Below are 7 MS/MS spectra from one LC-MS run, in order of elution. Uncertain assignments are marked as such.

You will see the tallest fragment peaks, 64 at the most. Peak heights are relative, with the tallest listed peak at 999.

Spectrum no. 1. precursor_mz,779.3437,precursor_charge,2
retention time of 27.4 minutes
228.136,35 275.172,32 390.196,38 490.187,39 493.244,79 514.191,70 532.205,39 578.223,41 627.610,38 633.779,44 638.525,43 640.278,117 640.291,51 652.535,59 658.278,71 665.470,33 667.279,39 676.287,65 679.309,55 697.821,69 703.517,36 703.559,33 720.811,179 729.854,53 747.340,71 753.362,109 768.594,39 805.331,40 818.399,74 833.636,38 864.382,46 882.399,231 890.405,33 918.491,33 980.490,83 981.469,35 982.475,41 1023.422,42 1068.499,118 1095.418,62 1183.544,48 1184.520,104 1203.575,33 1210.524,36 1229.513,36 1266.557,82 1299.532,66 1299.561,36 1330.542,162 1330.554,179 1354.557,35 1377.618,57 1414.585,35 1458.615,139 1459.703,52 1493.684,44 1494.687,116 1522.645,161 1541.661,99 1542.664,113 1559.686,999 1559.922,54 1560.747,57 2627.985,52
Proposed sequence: LNM[Oxidation]LYTDSDTPDR as its M+1 isotope [doubtful]; else C[Carbamidomethyl]AGC[Carbamidomethyl]QNLLFDSGSK as its M+1 isotope [doubtful]
The evidence is split between these peptides.
Annotation (first sequence): {"805.33": "y7+", "228.14": "b2+"}

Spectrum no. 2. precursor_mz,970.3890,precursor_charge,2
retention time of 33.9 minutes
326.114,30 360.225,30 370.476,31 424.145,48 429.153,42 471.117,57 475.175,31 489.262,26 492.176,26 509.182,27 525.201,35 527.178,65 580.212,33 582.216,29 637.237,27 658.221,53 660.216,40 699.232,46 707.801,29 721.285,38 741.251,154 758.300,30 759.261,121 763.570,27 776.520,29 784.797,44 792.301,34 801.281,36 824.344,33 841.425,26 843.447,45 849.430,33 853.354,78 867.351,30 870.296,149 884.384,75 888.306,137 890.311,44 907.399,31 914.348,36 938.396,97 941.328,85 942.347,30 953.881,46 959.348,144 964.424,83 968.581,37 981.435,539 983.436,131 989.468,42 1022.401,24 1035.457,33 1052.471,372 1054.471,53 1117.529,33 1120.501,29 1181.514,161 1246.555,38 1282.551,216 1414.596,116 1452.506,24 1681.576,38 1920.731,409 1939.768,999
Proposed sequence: SM[Oxidation]YEMTEAPMM[Dioxidation]TEVNK [tentative]; else SM[Oxidation]YEMTEAPM[Dioxidation]MTEVNK [doubtful]
Same sequence; the site is what is uncertain.
Annotation (first sequence): {"1939.77": "precursor+", "981.44": "y8+", "1052.47": "y9+", "1282.55": "y11+", "1181.51": "y10+", "741.25": "b6-H2O+", "870.30": "b7-H2O+", "959.35": "b8+", "888.31": "b7+", "759.26": "b6+", "938.40": "precursor-CH4SO++", "941.33": "b8-H2O+", "853.35": "y14++", "884.38": "y7+", "527.18": "b4+", "658.22": "b5+", "721.29": "int. PMM[Dioxidation]TEV", "525.20": "int. YEMT", "1035.46": "y9-NH3+", "867.35": "y7-NH3+", "360.23": "y3+", "489.26": "y4+"}

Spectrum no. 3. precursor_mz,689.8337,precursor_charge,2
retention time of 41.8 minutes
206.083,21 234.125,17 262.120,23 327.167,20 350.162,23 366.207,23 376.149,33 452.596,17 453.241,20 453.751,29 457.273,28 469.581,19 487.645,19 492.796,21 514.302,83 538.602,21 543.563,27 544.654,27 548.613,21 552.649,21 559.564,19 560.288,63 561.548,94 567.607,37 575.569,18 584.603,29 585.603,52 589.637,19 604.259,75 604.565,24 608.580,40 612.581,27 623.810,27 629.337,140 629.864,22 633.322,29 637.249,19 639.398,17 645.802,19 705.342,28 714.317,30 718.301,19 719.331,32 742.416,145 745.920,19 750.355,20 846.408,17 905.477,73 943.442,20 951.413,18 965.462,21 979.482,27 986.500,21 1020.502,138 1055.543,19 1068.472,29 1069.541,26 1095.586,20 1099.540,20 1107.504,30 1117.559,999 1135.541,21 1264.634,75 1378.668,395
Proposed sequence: [Carbamidomethyl]-GFPDYLDGGKPR [fairly confident]
PTMs: carbamidomethylation on the N-terminus
Annotation: {"1117.56": "y10+", "1378.67": "precursor+", "742.42": "y7+", "629.34": "y6+", "1020.50": "y9+", "514.30": "y5+", "604.26": "int. PDYLD", "1264.63": "y11+", "905.48": "y8+", "376.15": "int. PDY", "1107.50": "b10+", "623.81": "y11-H2O++", "262.12": "b2+", "750.36": "b6+", "453.24": "y8++", "1099.54": "y10-H2O+", "637.25": "b5+", "234.13": "a2+"}

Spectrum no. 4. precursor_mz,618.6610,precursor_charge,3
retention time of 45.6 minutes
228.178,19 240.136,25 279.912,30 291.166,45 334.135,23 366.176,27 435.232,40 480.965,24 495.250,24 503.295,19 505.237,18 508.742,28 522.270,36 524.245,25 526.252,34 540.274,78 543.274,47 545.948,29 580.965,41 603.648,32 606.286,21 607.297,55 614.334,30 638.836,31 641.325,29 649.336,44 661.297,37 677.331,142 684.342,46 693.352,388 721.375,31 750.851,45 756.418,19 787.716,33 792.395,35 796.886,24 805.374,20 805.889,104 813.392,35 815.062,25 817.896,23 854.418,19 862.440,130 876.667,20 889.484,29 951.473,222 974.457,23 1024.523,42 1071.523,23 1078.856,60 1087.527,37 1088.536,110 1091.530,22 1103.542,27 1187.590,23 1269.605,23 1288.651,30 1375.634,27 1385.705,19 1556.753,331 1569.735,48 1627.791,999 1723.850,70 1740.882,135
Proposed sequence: LLAGNPTVHPDTLYAGSK [confident]
PTMs: none
Annotation: {"1627.79": "y16+", "693.35": "y13++", "1556.75": "y15+", "951.47": "y9+", "1740.88": "y17+", "862.44": "y17-NH3++", "1088.54": "y10+", "805.89": "y16-NH3++", "1723.85": "y17-NH3+", "543.27": "y16+++", "684.34": "y13-H2O++", "291.17": "y3+", "580.97": "y17+++", "435.23": "int. PTVH", "721.38": "y7-H2O+", "1288.65": "y12+", "1187.59": "y11+", "1071.52": "y10-NH3+", "1385.71": "y13+", "854.42": "y8+"}

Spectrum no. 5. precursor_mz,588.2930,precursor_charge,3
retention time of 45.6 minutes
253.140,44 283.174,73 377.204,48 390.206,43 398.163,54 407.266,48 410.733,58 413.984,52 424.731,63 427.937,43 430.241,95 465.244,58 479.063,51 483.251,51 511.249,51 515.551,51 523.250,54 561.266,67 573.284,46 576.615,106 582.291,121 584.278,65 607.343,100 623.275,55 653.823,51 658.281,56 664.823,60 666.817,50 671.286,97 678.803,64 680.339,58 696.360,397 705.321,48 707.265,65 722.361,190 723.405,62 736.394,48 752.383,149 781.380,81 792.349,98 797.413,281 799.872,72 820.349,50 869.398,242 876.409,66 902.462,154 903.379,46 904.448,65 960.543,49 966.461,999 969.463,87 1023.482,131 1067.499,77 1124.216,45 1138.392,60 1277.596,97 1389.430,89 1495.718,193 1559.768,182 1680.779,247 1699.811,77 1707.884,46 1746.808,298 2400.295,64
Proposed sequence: [Carbamidomethyl]-KPGQDLTPM[Oxidation]DAEFLK [tentative]; else KPGQD[Carbamidomethyl]LTPM[Oxidation]DAEFLK [doubtful]
Same sequence; the site is what is uncertain.
Annotation (first sequence): {"966.46": "y8+", "696.36": "b6+", "797.41": "b7+", "869.40": "y7+", "722.36": "y6+", "1023.48": "b9-H2O+", "582.29": "precursor-H2O+++", "607.34": "y5+", "1277.60": "y11-H2O+", "1067.50": "y9+", "283.17": "b2+", "799.87": "b14-H2O++", "707.27": "int. PM[Oxidation]DAEF", "678.80": "b12++", "398.16": "int. PGQD", "511.25": "int. PGQDL", "407.27": "y3+", "390.21": "b7-H2O++"}

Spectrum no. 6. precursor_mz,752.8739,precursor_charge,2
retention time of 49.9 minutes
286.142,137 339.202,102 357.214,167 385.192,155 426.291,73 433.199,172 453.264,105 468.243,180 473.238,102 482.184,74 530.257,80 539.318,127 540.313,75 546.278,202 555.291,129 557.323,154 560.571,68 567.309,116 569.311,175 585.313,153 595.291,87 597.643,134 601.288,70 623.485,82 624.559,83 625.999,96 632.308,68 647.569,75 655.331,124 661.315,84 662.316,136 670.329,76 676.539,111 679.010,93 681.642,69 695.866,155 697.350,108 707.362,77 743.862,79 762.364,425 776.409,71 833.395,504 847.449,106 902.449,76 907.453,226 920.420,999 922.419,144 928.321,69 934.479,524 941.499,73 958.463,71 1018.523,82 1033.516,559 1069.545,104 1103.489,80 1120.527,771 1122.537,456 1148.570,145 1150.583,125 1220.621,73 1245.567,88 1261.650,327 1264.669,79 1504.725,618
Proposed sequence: LDGVSISATDIN[Deamidated]GNK [leaning]; else LDGVSISATDINGN[Deamidated]K [doubtful]
Same sequence; the site is what is uncertain.
Annotation (first sequence): {"920.42": "y9+", "1120.53": "y11+", "1033.52": "y10+", "833.40": "y8+", "762.36": "y7+", "546.28": "y5+", "433.20": "y4+", "557.32": "a6+", "585.31": "b6+", "286.14": "b3+", "567.31": "b6-H2O+", "661.32": "y6+", "743.86": "precursor-H2O++"}

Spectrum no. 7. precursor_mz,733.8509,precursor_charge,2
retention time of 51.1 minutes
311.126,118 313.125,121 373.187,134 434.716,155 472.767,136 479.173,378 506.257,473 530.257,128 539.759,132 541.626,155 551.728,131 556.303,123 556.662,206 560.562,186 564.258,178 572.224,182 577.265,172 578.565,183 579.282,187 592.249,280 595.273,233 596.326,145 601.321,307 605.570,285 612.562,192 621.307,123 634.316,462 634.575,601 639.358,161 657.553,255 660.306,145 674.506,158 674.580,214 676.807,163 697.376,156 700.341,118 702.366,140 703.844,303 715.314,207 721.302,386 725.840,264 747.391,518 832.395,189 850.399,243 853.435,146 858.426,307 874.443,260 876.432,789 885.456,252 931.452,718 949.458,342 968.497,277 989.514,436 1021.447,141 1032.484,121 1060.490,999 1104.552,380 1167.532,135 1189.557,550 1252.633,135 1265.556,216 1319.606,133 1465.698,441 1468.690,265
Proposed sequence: IYEEGSWSPEIR as its M+1 isotope [confident]
PTMs: none
Annotation: {"1060.49": "y9+", "931.45": "y8+", "1189.56": "y10+", "601.32": "y5+", "592.25": "b5+", "874.44": "y7+", "595.27": "y10++", "564.26": "a5+", "676.81": "y11++"}

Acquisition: Proteins were proteolysed with trypsin. What were the spectra measured on? timsTOF Pro.